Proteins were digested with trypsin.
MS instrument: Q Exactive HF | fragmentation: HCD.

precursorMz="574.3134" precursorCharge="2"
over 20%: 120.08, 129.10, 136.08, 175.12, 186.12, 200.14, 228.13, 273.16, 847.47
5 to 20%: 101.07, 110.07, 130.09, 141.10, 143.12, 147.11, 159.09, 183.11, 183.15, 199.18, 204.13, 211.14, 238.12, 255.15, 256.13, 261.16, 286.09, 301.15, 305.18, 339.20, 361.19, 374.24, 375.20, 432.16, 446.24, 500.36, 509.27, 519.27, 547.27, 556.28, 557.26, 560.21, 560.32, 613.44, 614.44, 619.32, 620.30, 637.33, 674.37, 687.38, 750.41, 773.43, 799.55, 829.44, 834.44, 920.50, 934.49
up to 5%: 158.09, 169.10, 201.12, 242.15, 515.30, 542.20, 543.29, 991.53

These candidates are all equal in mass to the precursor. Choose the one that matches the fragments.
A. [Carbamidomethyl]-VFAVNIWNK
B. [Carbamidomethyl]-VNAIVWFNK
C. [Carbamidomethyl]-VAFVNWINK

C fits best.

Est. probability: 85%
Peak labels: 147.11 (y1+), 261.16 (y2+), 374.24 (y3+), 560.32 (y4+), 674.37 (y5+), 773.43 (y6+), 920.50 (y7+), 991.53 (y8+), 228.13 (b2+), 375.20 (b3+), 130.09 (y1-NH3+), 543.29 (y4-NH3+), 129.10 (a1+), 200.14 (a2+), 361.19 (FVN internal), 547.27 (FVNW internal), 120.08 (imm. F), 159.09 (imm. W)